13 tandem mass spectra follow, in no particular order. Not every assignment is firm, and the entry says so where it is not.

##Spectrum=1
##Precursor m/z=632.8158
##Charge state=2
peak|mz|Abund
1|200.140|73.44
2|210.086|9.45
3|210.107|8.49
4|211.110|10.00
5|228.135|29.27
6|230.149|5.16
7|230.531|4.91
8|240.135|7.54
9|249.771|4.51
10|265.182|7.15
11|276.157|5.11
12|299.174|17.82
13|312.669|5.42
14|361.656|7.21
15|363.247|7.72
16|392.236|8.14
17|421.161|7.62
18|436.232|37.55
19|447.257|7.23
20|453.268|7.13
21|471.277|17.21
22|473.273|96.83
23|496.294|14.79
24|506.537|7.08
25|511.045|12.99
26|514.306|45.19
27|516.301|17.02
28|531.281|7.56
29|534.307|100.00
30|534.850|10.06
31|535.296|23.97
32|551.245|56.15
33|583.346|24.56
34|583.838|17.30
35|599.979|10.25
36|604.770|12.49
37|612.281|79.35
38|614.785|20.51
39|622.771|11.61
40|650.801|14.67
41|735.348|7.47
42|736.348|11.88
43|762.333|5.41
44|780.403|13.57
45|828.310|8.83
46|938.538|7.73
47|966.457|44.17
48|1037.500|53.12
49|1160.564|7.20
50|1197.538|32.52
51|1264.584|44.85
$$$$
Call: no confident match
Measured neutral mass: 1263.617 Da

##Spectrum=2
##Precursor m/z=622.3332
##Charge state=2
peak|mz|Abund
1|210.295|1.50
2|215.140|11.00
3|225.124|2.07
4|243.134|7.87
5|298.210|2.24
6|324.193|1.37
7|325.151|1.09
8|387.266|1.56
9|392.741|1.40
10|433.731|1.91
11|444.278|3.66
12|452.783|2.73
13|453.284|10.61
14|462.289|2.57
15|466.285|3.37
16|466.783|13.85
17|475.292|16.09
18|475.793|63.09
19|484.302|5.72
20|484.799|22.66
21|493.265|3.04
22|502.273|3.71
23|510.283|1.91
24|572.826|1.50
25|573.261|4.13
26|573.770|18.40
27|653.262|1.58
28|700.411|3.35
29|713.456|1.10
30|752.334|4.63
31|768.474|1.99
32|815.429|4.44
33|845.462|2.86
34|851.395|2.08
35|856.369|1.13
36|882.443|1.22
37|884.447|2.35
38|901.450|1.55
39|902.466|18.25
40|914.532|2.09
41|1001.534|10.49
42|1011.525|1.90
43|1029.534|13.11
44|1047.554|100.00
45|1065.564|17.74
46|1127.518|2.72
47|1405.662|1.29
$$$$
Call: ELVSDANQHVK(+4) (0.99)
Elemental formula: C52H82[2H]4N16O19; Error: +1.0 ppm; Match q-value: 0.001; Measured neutral mass: 1242.652 Da
Assigned peaks:
y8: 902.466
a2: 215.140
y9: 1001.534
b2: 243.134
y7: 815.429
y6: 700.411
y8-H2O: 884.447
b2-H2O: 225.124
y3: 387.266
b3-H2O: 324.193

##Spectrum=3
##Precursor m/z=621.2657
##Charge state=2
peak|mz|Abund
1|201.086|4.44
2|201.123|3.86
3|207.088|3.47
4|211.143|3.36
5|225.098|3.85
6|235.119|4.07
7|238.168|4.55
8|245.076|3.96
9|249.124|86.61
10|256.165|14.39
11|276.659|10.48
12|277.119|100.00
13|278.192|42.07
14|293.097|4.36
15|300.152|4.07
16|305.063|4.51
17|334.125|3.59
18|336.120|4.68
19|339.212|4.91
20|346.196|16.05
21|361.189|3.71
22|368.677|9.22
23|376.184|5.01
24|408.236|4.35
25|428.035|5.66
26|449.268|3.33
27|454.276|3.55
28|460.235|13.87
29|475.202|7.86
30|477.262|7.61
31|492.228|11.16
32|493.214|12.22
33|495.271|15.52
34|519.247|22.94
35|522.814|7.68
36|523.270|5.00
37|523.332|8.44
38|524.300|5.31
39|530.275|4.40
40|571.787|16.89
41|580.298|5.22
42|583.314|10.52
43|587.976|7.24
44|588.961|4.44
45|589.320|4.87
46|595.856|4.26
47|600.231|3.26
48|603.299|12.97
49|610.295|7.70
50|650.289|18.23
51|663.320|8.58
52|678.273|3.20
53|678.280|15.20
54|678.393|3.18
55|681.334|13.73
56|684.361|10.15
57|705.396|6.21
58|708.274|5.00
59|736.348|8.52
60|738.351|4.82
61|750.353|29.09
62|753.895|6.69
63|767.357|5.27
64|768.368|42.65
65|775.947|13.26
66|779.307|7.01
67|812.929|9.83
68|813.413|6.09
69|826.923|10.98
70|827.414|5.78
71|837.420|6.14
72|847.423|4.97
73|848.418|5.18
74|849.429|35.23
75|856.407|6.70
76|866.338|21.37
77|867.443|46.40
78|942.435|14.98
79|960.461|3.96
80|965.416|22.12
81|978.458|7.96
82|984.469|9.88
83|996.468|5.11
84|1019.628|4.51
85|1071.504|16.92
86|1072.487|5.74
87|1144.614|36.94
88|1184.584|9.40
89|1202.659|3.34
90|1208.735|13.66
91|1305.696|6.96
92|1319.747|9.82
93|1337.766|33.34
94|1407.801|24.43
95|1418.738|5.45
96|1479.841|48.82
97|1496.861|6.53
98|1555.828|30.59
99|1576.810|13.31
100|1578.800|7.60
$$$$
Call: FEVSADSS(ph)TSK(+4) (0.55); else FEVSADS(ph)STSK(+4) (0.35); else FEVSADSST(ph)SK(+4) (0.05)
Measured neutral mass: 1240.517 Da
Assigned peaks (best match):
b2: 277.119
a2: 249.124
y9-H3PO4: 867.443
y8-H3PO4: 768.368
y9: 965.416
y8: 866.338
y5-H3PO4: 495.271
y7-H3PO4: 681.334
y6-H3PO4: 610.295
y7: 779.307
y10-H3PO4: 996.468
b3: 376.184
y6: 708.274
y3: 339.212
y2: 238.168
y4-H3PO4: 408.236

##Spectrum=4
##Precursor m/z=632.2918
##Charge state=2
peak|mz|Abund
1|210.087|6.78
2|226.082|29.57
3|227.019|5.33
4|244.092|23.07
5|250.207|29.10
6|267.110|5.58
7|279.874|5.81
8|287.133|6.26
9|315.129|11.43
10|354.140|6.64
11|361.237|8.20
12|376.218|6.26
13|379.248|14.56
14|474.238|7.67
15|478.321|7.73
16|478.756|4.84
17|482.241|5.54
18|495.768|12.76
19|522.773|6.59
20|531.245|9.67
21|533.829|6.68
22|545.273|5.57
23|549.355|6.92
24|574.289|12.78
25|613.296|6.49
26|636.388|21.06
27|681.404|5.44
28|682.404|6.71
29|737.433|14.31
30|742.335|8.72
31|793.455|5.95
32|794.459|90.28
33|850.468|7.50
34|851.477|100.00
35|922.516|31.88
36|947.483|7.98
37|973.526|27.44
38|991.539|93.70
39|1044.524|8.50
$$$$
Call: SSS(ph)AGGTSAVEVK(+4) (0.60); else SS(ph)SAGGTSAVEVK(+4) (0.20); else S(ph)SSAGGTSAVEVK(+4) (0.20)
Measured neutral mass: 1262.569 Da
Assigned peaks (best match):
y9: 851.477
y11-H3PO4: 991.539
y8: 794.459
y10: 922.516
y2: 250.207
b3-H3PO4: 244.092
y6: 636.388
y3: 379.248
y7: 737.433
b4-H3PO4: 315.129
y3-H2O: 361.237
y4: 478.321
y5: 549.355
AGGT internal: 287.133

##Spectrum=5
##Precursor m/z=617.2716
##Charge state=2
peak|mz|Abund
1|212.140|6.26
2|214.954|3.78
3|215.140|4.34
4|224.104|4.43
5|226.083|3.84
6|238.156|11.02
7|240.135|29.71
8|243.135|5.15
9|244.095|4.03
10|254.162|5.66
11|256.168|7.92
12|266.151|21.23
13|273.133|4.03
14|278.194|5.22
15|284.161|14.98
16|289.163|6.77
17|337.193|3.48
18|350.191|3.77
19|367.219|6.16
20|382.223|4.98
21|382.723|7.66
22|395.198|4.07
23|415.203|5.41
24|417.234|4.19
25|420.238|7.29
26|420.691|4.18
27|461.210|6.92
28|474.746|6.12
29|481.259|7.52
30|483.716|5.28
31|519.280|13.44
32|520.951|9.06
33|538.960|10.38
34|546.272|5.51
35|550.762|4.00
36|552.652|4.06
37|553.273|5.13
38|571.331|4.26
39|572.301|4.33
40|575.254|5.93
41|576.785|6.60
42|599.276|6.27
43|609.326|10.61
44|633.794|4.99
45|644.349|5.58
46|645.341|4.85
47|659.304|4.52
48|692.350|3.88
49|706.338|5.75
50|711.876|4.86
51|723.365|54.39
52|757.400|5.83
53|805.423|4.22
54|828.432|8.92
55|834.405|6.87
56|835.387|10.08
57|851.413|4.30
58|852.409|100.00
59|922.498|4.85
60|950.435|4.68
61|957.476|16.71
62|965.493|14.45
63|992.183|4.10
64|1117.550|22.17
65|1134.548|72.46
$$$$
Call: S(ph)TLENQNWR(+6) (0.75); else ST(ph)LENQNWR(+6) (0.20)
Measured neutral mass: 1232.529 Da
Assigned peaks (best match):
y6: 852.409
y5: 723.365
b3-H3PO4: 284.161
y7: 965.493
y4: 609.326
y6-NH3: 835.387
y3: 481.259
y6-H2O: 834.405
y2: 367.219
y5-NH3: 706.338
y2-NH3: 350.191

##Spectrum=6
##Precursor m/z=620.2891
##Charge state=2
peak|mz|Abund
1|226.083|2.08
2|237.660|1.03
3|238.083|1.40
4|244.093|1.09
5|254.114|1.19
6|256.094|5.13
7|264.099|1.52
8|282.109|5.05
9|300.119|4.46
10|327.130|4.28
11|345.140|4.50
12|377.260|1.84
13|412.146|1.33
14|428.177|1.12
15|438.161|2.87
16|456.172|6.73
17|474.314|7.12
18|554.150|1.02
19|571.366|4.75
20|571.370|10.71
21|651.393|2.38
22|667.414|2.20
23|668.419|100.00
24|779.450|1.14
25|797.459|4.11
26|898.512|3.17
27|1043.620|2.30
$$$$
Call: SS(ph)STEPPPPVR(+6) (0.35); else SSS(ph)TEPPPPVR(+6) (0.35); else S(ph)SSTEPPPPVR(+6) (0.30)
Measured neutral mass: 1238.564 Da
Assigned peaks (best match):
y6: 668.419
y4: 474.314
y5: 571.366
b4-H3PO4: 345.140
y7: 797.459
y8: 898.512
y6-NH3: 651.393
y3: 377.260
y7-H2O: 779.450
b3-H3PO4: 244.093
b5-H2O: 554.150

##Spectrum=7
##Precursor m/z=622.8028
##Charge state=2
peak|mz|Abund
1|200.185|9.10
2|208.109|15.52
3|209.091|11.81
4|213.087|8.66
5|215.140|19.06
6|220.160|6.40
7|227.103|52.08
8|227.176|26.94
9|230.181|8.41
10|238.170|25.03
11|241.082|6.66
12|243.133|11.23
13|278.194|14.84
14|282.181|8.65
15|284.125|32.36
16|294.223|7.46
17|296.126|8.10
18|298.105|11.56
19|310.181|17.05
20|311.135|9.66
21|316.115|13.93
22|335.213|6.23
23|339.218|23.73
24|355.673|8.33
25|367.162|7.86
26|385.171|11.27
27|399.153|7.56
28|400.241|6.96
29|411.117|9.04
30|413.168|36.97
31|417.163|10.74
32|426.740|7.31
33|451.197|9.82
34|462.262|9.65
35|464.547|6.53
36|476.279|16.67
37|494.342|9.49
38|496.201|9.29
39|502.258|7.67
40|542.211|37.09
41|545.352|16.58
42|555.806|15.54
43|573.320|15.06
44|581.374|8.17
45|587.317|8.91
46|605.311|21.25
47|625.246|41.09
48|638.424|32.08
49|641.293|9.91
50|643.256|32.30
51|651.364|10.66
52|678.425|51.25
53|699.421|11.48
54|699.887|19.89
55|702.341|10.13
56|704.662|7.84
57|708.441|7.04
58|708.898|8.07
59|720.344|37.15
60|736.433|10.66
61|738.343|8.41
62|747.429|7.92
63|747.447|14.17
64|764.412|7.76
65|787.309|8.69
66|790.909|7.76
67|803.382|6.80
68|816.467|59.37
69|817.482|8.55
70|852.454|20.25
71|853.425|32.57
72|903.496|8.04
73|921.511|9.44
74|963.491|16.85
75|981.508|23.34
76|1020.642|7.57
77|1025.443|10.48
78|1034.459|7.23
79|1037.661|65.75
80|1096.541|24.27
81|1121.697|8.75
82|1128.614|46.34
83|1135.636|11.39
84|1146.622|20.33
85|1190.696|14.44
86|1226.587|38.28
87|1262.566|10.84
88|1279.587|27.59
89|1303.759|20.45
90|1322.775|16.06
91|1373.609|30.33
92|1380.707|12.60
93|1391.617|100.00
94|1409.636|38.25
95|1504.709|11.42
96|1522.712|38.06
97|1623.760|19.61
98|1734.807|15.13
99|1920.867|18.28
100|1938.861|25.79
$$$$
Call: QPSSS(ph)PSSIIR(+6) (0.80); else QPSS(ph)SPSSIIR(+6) (0.05)
Measured neutral mass: 1243.591 Da
Assigned peaks (best match):
y6: 678.425
b2-H2O: 208.109
y7-H3PO4: 747.447
b2-NH3: 209.091
y4: 494.342
y9-H3PO4: 921.511
y5-H2O²⁺: 282.181
y5: 581.374
b3-NH3: 296.126
y2: 294.223

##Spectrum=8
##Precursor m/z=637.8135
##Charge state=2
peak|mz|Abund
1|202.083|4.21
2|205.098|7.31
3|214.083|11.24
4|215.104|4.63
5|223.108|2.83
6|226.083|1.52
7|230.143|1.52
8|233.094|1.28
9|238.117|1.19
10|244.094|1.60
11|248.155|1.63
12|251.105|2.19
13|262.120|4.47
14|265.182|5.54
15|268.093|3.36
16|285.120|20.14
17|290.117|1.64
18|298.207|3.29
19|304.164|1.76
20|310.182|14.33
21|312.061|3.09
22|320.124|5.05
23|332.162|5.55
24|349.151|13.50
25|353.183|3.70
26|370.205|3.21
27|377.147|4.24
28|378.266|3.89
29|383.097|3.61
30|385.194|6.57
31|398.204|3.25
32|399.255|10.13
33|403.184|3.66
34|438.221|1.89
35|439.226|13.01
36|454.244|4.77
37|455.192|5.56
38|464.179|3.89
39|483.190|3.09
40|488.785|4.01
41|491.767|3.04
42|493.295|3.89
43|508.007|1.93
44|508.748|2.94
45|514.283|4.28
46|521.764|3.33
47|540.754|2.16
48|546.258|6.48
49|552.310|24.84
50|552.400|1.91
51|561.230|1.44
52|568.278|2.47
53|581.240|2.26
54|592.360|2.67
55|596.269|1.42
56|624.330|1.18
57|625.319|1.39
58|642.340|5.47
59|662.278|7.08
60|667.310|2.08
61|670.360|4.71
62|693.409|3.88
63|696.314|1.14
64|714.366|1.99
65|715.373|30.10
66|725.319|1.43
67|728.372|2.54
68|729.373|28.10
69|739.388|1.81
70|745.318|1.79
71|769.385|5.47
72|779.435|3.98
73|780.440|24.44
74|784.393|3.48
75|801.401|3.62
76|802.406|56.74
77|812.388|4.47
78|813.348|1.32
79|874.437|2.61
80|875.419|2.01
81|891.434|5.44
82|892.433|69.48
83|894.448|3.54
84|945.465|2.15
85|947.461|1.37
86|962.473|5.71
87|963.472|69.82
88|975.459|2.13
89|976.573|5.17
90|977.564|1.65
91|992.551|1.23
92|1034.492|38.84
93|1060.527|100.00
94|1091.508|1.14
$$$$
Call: DVPAYSQDTFK(+4) (0.99)
Elemental formula: C57H79[2H]4N13O20; Error: -0.3 ppm; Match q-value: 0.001; Measured neutral mass: 1273.612 Da
Assigned peaks:
y9: 1060.527
y8: 963.472
y7: 892.433
y6: 729.373
y3: 399.255
PAYSQD internal: 662.278
b5: 546.258
PAY internal: 332.162
y5: 642.340
b2: 215.104
y4: 514.283
y9-H2O²⁺: 521.764
y2: 298.207
YS-CO internal: 223.108
YS internal: 251.105
y8-H2O: 945.465
QD internal: 244.094
y5-NH3: 625.319
YS-H2O internal: 233.094
y5-H2O: 624.330

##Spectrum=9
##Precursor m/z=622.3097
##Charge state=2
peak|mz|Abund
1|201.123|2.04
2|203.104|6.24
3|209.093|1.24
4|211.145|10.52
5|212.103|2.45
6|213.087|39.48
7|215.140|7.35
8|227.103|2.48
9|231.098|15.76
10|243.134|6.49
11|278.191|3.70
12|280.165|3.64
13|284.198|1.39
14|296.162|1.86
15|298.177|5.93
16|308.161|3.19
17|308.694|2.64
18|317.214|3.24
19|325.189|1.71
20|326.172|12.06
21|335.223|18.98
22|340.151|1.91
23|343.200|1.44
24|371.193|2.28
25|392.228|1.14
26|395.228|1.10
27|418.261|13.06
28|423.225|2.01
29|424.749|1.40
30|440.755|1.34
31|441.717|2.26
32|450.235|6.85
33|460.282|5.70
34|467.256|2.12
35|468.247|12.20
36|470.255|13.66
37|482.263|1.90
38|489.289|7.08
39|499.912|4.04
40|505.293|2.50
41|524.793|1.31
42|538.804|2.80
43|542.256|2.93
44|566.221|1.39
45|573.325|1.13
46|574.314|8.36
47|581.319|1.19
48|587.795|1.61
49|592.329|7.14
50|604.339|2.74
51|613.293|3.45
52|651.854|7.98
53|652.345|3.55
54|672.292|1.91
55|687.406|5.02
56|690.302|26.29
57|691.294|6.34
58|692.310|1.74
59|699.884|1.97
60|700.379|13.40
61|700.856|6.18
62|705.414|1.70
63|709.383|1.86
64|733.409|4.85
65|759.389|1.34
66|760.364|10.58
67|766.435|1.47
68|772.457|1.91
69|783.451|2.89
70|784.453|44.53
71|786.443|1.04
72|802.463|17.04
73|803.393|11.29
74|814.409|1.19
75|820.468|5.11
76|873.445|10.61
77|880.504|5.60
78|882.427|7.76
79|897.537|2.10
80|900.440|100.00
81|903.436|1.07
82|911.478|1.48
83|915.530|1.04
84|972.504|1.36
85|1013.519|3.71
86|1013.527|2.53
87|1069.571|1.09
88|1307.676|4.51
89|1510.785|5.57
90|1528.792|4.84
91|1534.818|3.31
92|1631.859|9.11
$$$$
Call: ETLPISST(ph)PSK(+4) (0.90); else ETLPISS(ph)TPSK(+4) (0.05)
Elemental formula: C50H83[2H]4N12O22P; Error: +0.2 ppm; Measured neutral mass: 1242.605 Da
Assigned peaks (best match):
y8: 900.440
b2-H2O: 213.087
y6: 690.302
y3: 335.223
y8-H3PO4: 802.463
b2: 231.098
y4-H3PO4: 418.261
b3-H2O: 326.172
y7: 803.393
LP internal: 211.145
y8-H2O: 882.427
TL internal: 215.140
y6-H3PO4: 592.329
a2: 203.104
PIS internal: 298.177
y9: 1013.519
PIS-H2O internal: 280.165
y3-H2O: 317.214
y5-H3PO4: 505.293
y8-H2O²⁺: 441.717
IS internal: 201.123
b4-H2O: 423.225
y6-H2O: 672.292
y7-H3PO4: 705.414
PISST(ph) internal: 566.221
p-H3PO4²⁺: 573.325

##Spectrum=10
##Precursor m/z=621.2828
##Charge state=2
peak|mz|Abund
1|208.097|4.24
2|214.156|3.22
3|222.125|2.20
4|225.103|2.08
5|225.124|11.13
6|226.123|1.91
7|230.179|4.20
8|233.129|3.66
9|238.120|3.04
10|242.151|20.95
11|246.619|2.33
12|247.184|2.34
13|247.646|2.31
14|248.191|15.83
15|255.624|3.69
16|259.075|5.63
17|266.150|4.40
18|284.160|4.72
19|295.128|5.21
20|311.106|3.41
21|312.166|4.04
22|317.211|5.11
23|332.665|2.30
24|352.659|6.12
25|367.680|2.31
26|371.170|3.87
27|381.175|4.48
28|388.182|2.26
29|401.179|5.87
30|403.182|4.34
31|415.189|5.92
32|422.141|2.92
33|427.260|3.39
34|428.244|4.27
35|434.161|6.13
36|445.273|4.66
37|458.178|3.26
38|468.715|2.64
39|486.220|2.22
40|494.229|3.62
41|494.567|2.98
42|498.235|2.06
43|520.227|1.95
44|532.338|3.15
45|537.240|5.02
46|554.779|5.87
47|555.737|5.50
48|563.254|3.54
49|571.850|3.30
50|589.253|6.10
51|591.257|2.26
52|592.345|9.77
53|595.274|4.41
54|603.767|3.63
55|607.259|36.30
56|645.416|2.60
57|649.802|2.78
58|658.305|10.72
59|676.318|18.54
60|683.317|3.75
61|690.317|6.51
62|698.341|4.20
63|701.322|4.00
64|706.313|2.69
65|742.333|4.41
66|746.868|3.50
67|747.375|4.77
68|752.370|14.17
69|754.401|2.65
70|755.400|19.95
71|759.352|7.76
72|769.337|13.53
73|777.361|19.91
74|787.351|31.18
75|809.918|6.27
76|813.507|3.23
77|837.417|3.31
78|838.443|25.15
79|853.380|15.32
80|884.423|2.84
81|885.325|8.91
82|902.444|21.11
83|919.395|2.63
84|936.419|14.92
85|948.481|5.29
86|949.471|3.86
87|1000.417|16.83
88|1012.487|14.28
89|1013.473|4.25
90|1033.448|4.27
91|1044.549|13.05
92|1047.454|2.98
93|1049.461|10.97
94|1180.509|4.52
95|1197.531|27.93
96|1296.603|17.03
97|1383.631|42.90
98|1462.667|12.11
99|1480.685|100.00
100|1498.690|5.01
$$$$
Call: LQM(ox)YFQS(ph)PK(+4) (0.99)
Elemental formula: C53H77[2H]4N12O18PS; Error: +0.7 ppm; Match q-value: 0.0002; Measured neutral mass: 1240.551 Da
Assigned peaks:
y7-H3PO4: 902.444
b2: 242.151
y6-H3PO4: 755.400
y7: 1000.417
y2: 248.191
y6: 853.380
y7-CH4SO: 936.419
b2-NH3: 225.124
y5-H3PO4: 592.345
y5: 690.317
y3: 415.189
y8-H2O²⁺: 555.737
y3-H3PO4: 317.211
y4-H3PO4: 445.273
y2-H2O: 230.179
a2: 214.156

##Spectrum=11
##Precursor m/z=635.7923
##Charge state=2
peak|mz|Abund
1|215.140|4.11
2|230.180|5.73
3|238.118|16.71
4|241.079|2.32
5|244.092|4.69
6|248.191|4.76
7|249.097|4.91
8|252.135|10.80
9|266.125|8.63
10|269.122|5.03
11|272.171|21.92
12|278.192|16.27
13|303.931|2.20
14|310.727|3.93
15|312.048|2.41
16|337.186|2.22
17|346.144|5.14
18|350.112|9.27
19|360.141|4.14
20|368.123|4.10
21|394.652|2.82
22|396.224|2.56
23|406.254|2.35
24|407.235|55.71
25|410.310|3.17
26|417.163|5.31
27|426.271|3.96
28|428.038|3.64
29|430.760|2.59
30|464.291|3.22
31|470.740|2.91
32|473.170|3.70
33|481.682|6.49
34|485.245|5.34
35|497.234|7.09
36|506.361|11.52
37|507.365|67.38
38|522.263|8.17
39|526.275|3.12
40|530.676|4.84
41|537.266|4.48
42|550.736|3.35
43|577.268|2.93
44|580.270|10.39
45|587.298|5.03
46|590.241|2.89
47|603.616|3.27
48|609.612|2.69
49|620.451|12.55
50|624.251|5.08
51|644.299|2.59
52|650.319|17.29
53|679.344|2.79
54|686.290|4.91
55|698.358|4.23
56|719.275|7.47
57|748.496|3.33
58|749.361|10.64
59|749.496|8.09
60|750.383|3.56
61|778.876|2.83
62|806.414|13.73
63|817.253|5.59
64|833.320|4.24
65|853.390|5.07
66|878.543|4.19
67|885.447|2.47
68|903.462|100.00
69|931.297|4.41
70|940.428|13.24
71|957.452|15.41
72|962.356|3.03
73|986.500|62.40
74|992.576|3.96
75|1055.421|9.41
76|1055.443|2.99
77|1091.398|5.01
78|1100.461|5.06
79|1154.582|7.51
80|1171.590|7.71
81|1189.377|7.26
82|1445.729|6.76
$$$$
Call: VST(ph)PGVQDPER(+6) (0.80); else VS(ph)TPGVQDPER(+6) (0.20)
Measured neutral mass: 1269.570 Da
Assigned peaks (best match):
y8: 903.462
y9-H3PO4: 986.500
y3: 407.235
y5: 650.319
y7: 806.414
b3-H2O: 350.112
y4: 522.263
PGVQD internal: 497.234
y10-H3PO4²⁺: 537.266
b3: 368.123
y8-H2O: 885.447

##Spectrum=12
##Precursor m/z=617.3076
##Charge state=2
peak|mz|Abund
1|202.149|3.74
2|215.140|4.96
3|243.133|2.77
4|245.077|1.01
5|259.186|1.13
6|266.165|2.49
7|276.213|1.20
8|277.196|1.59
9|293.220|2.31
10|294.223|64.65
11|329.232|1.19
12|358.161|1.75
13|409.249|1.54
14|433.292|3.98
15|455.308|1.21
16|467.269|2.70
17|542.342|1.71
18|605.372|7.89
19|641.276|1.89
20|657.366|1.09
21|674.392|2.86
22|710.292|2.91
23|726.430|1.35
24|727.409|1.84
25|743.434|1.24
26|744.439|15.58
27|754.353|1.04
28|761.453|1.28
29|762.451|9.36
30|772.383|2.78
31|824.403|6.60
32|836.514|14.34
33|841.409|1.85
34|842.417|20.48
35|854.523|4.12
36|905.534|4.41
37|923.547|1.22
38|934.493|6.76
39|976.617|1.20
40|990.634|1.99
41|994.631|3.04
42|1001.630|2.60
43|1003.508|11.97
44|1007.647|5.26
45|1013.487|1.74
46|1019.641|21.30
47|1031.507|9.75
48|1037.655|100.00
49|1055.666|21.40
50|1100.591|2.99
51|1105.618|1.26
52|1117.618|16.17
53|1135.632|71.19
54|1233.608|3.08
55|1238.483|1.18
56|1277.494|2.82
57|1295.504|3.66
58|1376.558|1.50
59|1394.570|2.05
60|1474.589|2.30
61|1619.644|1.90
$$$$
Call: K(+4)S(ph)R(+6)S(ph)PVDLR(+6) (0.99)
Elemental formula: C32[13C]12H78[2H]4N16O20P2; Error: -1.1 ppm; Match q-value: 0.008; Measured neutral mass: 1232.601 Da
Assigned peaks:
y2: 294.223
b7-H3PO4: 842.417
y7-H3PO4: 836.514
y8-H3PO4: 1003.508
y5: 605.372
y7: 934.493
b2-H3PO4: 202.149
p: 1233.608
y6-H3PO4: 674.392
y2-NH3: 277.196
y3: 409.249
y2-H2O: 276.213
y6-H2O: 754.353

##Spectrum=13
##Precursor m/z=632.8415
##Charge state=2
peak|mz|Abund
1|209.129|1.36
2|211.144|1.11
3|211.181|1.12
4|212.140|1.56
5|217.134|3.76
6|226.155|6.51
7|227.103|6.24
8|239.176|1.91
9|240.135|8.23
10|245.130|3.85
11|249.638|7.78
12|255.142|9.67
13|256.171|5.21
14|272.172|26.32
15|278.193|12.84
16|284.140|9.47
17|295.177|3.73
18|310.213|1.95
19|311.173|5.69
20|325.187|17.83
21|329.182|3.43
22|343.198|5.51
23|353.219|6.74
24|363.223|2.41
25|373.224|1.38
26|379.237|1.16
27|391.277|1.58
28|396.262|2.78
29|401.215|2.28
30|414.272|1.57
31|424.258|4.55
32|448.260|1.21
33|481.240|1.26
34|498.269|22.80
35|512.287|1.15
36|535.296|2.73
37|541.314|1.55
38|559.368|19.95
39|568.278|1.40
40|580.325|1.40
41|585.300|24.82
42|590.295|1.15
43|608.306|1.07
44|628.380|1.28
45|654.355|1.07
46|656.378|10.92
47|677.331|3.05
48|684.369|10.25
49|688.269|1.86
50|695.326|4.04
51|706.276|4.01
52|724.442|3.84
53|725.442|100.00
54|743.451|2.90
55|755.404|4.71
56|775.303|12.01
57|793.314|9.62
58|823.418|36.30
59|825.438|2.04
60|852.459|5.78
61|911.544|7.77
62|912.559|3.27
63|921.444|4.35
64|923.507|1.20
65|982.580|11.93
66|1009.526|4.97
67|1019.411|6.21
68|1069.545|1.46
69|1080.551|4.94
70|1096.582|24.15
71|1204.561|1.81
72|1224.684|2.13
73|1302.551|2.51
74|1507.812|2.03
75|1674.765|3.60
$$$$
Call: ALASVPS(ph)PALPR(+6) (0.99)
Elemental formula: C47[13C]6H92N15O18P; Error: +0.1 ppm; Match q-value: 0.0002; Measured neutral mass: 1263.668 Da
Assigned peaks:
y7-H3PO4: 725.442
y7: 823.418
y5: 559.368
b4-H2O: 325.187
y2: 278.193
y10-H3PO4: 982.580
y9-H3PO4: 911.544
b4: 343.198
y9: 1009.526
y10: 1080.551
b5-H2O: 424.258
y7-H3PO4²⁺: 363.223
y3: 391.277
PALP internal: 379.237
LP internal: 211.144

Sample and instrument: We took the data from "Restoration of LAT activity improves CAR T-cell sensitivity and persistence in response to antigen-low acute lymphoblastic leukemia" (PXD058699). Sample species: Homo sapiens. SDS/TCEP lysis, SP3 digestion with Lys-C/trypsin, TiO2 then Fe-NTA phosphopeptide enrichment, high-pH C18 fractionation into 12 concatenated fractions; SILAC (light/medium/heavy) analysed on Q Exactive HF-X. Digest: trypsin. Tandem mass spectra were obtained on Q Exactive HF-X. These are deconvoluted peaks, so an ion of higher charge, the precursor included, can appear at its 1+ m/z.